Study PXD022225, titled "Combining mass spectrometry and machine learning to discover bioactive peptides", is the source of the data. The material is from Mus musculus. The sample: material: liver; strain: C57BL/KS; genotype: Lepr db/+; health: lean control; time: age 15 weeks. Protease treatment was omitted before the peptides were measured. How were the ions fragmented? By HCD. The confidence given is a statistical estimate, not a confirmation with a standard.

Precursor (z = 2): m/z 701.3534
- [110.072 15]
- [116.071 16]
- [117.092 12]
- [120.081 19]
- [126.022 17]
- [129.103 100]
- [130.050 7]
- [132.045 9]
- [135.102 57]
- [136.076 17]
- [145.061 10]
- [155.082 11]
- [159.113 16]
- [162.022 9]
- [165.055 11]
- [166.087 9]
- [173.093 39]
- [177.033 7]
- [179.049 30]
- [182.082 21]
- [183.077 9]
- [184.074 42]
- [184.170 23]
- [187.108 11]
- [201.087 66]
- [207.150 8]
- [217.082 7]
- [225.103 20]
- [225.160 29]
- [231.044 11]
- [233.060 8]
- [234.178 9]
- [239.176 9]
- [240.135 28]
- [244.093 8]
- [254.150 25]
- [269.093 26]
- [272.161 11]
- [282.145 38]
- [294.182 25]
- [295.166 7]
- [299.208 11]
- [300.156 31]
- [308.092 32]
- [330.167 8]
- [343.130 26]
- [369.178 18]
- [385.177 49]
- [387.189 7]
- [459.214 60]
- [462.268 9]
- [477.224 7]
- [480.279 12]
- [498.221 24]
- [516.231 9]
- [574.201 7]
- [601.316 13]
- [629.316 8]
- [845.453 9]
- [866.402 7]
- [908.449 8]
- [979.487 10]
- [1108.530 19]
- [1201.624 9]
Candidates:
1. AEAGDLHTALEKF 99%
Mods: none; Chemical formula: C62H96N16O21; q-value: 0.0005; Order taken from the database: A1-E2, A3-L6, H7-A9
Peak annotations: 166.087 (y1), 294.182 (y2), 845.453 (y7), 1201.624 (y11), 601.316 (y11(2+)), 201.087 (b2), 866.402 (b9), 979.487 (b10), 1108.530 (b11), 183.077 (b2-H2O), 173.093 (a2), 110.072 (imm. H), 120.081 (imm. F)